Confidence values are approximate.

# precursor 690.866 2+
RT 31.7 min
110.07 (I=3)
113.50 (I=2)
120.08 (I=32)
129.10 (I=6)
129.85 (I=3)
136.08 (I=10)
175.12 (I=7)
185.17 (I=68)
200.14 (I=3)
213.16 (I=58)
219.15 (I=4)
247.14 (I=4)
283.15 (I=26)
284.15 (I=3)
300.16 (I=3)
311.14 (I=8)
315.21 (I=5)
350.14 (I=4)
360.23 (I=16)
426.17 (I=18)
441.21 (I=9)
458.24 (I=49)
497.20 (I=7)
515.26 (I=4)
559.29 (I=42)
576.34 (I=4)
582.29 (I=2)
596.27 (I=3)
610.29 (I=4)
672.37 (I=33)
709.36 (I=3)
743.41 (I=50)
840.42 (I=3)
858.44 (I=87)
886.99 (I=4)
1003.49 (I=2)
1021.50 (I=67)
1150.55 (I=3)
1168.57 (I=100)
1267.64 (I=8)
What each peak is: y(1) at 175.12, y(4) at 458.24, y(5) at 559.29, y(6) at 672.37, y(7) at 743.41, y(8) at 858.44, y(9) at 1021.50, y(10) at 1168.57, y(11) at 1267.64, b(2) at 213.16, b(3) at 360.23, b(6) at 709.36, y(4)-NH3 at 441.21, y(8)-H2O at 840.42, y(9)-H2O at 1003.49, y(10)-H2O at 1150.55, a(2) at 185.17, int. VF-CO at 219.15, int. VF at 247.14, int. FY-CO at 283.15, int. DAL at 300.16, int. FY at 311.14, int. YDA at 350.14, int. FYD at 426.17, int. FYDA at 497.20, imm. F at 120.08, imm. Y at 136.08
Peptide call: IVFYDALTPGER, confident
Modified residues: none; Formula: C64H97N15O19; Intensity explained: 94%; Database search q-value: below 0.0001; Protein: Amino acid ABC transporter, periplasmic-binding protein (DVU_0712, Q72E67); Residues: 193-204; Species: Nitratidesulfovibrio vulgaris; Precursor neutral mass: 1379.717 Da; Order taken from the database: P9-E11

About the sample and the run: The study covers Nitratidesulfovibrio vulgaris str. Hildenborough and Methanococcus maripaludis S2. Sample details: material: whole cells; medium: CCMA medium, anaerobic, 37 °C; time: stationary phase. For digestion, trypsin was used. The mass spectrometer used was Orbitrap Exploris 480, with HCD as the fragmentation method.